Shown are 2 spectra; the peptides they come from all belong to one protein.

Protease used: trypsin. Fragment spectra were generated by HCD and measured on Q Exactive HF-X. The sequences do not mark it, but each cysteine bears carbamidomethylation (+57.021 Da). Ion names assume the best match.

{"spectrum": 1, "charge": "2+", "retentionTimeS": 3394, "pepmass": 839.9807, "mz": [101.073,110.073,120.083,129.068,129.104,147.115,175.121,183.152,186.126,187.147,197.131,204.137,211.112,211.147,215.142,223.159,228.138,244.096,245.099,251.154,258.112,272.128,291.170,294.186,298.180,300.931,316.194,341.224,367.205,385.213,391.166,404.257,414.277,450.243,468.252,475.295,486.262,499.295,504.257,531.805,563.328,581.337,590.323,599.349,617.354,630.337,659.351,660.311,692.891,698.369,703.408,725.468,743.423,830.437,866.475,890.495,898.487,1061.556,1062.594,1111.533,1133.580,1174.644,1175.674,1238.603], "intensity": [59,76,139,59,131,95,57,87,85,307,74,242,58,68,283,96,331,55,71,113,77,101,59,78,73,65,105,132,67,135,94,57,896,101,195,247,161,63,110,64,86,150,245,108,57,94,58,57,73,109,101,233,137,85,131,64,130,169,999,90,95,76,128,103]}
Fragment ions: y1-H2O+ at 129.104, y1+ at 147.115, internal LP-CO at 183.152, y2-H2O+ at 186.126, a2+ at 187.147, b2-H2O+ at 197.131, y2+ at 204.137, internal LP at 211.147, b2+ at 215.142, y3+ at 291.170, b3-H2O+ at 298.180, b3+ at 316.194, b4-H2O+ at 385.213, y4+ at 404.257, y5+ at 475.295, b5-H2O+ at 486.262, y10++ at 531.805, y6+ at 590.323, b6-H2O+ at 599.349, b6+ at 617.354, internal PVYLN[Deamidated]A at 659.351, y7+ at 703.408, y8+ at 866.475, y10+ at 1062.594, y11+ at 1175.674
Best match: TLTSTLPVYLN[Deamidated]ALSGK
How sure: confident, 99%

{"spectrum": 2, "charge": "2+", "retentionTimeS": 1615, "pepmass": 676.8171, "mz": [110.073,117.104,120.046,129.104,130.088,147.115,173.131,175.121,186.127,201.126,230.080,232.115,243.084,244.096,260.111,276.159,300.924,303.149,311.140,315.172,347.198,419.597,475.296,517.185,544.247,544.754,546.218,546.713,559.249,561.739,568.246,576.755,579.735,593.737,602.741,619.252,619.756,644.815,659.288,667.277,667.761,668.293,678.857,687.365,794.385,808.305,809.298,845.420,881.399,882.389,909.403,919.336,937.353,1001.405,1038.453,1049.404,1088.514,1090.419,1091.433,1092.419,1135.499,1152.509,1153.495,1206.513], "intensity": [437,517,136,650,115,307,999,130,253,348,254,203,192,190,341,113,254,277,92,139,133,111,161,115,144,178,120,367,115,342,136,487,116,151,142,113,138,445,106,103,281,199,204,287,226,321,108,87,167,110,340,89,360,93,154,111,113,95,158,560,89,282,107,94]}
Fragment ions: y1-H2O+ at 129.104, y1-NH3+ at 130.088, y1+ at 147.115, a2+ at 173.131, b2+ at 201.126, y2+ at 276.159, b3+ at 315.172, y3+ at 347.198, y4+ at 475.296, y10-CH4SO++ at 544.754, b5+ at 559.249, y10-NH3++ at 568.246, y10++ at 576.755, p-CH4SO++ at 644.815, p-NH3++ at 668.293, y7+ at 794.385, y8+ at 909.403, y9+ at 1038.453, y10+ at 1152.509, b11+ at 1206.513
Best match: SLNEDGM[Oxidation]DKAEK
How sure: confident, 99%

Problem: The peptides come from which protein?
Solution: Protein translocase subunit SecA (secA, A0A2X0R1Y7, Brochothrix thermosphacta).

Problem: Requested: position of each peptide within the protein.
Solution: TLTSTLPVYLNALSGK (107-122), SLNEDGMDKAEK (259-270).

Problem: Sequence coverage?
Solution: 28/836 residues (3%).